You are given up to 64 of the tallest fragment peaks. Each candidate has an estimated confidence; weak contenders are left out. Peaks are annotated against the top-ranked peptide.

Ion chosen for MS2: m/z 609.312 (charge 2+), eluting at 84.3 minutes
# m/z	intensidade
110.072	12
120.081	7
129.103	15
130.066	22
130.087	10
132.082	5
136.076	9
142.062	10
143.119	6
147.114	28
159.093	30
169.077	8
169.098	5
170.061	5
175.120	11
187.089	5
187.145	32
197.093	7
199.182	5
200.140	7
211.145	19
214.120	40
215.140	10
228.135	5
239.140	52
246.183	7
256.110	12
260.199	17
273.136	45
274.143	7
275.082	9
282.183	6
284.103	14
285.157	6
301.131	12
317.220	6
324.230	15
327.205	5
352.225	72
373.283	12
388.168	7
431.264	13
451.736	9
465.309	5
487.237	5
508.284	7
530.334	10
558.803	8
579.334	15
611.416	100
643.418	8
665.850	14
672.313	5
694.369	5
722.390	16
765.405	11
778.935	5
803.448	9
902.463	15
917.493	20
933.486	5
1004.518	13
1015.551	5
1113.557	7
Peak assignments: 147.114 (y1), 246.183 (y2), 317.220 (y3), 431.264 (y4), 530.334 (y5), 643.418 (y6), 803.448 (y7), 917.493 (y8), 301.131 (b2), 129.103 (y1-H2O), 130.087 (y1-NH3), 284.103 (b2-NH3), 273.136 (a2), 285.157 (internal VNA), 327.205 (internal LVN), 388.168 (internal NC(+57.02)L), 487.237 (internal NC(+57.02)LV), 159.093 (imm(W))
Top hit: NWNC(+57.02)LVNAVK
Conf.: confident
Modified residues: carbamidomethylation on C4; Chemical formula: C53H84N16O15S; Monoisotopic mass: 1216.6023 Da; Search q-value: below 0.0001; Protein match: MHD domain-containing protein (CAALFM_C400420CA, A0A1D8PL12); Location: 81-90; Organism: Candida albicans; Measured neutral mass: 1216.609 Da

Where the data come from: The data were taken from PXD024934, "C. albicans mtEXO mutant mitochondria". The biological material was derived from Candida albicans. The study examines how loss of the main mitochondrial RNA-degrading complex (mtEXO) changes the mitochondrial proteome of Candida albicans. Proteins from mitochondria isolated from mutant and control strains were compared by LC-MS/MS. Conditions of this sample: material: isolated mitochondria; extract: FASP trypsin digest. The peptides result from digestion with trypsin. Measured on LTQ Orbitrap Elite (HCD).